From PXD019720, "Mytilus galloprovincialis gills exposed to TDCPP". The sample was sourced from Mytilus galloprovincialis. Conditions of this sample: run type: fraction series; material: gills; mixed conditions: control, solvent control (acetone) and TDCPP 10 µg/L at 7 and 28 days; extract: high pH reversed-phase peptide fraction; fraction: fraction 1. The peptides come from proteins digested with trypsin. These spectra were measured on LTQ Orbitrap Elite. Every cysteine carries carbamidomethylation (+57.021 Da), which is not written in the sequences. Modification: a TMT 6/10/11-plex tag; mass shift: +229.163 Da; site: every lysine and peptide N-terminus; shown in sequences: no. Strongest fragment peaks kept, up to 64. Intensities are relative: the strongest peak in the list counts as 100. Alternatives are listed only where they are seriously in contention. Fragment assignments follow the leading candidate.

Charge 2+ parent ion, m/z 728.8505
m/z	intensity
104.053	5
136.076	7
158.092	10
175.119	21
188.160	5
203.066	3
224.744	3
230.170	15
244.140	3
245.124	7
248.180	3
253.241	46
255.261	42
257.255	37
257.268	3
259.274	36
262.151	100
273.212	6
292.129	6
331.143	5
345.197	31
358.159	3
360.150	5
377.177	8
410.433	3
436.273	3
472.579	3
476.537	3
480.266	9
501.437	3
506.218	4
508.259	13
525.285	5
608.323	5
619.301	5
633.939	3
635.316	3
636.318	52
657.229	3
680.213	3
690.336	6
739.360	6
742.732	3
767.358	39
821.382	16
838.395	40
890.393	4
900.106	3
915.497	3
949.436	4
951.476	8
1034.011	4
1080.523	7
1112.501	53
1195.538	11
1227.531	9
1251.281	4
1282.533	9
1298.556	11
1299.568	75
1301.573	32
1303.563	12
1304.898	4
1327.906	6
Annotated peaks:
Imm-M 104.053
Imm-Y 136.076
y(1)-NH3 158.092
y(1) 175.119
int. DS 203.066
whole tag 230.170
y(2)-H2O 244.140
y(2)-NH3 245.124
y(2) 262.151
int. YQ 292.129
int. QMA 331.143
b(1) 345.197
int. LED 358.159
y(3)-NH3 360.150
y(3) 377.177
a(2) 480.266
y(4) 506.218
b(2) 508.259
a(3) 608.323
y(5) 619.301
b(3) 636.318
y(6) 690.336
a(4) 739.360
b(4) 767.358
y(7) 821.382
b(5) 838.395
y(8) 949.436
b(6) 951.476
b(7) 1080.523
y(9) 1112.501
b(8) 1195.538
Possible identities:
  DYQMALEDSR 99%
Modifications: only the fixed ones; Calculated monoisotopic mass: 1455.6867 Da; Precursor mass error: -0.2 ppm; Backbone bonds with an ion: 9 of 9; Source protein: Rootletin (MGAL_10B030738, A0A8B6DTX0); Residues: 1404-1413; Organism: Mytilus galloprovincialis; Order not fixed by the main ion series: none